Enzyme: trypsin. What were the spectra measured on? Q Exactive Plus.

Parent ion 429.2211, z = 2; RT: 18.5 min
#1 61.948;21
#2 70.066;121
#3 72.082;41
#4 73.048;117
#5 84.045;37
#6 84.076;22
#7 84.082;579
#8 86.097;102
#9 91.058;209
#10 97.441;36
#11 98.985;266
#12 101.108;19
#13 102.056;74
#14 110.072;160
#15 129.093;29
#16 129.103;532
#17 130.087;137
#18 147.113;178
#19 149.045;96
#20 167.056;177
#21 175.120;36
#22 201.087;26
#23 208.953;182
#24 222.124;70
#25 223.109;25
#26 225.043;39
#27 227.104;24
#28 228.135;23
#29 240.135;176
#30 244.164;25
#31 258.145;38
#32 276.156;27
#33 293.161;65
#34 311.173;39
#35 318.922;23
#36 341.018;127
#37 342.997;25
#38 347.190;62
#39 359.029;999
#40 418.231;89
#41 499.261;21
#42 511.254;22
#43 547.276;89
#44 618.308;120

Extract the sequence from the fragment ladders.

The precursor, m/z 429.2211 with charge state 2+, has neutral mass 856.428 Da.

y ions read from the C-terminal end; the starting point is water plus a proton (19.018):
y1 147.113: +128.095 = K
y2 276.156: +129.043 = E
y3 347.190: +71.034 = A
y4 418.231: +71.041 = A
y5 547.276: +129.045 = E
y6 618.308: +71.032 = A
Remainder from the last y ion to MH+: 239.13 = residues left unassigned

b series from the N-terminal end, starting value H+ (1.007):
b? 240.135: +239.128 = residues left unassigned
b? 311.173: +71.038 = A
b? 511.254: +200.081 = a gap that could be A + E
From: last b ion; to: whole peptide (MH+ - H2O); difference: 328.17 = residues left unassigned

From these steps alone: [239.128]AEAAEK.

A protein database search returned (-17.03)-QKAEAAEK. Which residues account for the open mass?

- (-17.03)-QK: calculated 239.127, observed 239.128
The whole peptide comes to 856.429 Da, against 856.428 measured.

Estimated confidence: very strong
Identified fragments: 84.045 is a1, 84.082 is imm(K-NH3), 101.108 is imm(K), 102.056 is imm(E), 129.103 is y1-H2O, 130.087 is y1-NH3, 147.113 is y1, 222.124 is b2-H2O, 223.109 is b2-NH3, 240.135 is b2, 258.145 is y2-H2O, 276.156 is y2, 293.161 is b3-H2O, 311.173 is b3, 347.190 is y3, 418.231 is y4, 511.254 is b5, 547.276 is y5, 618.308 is y6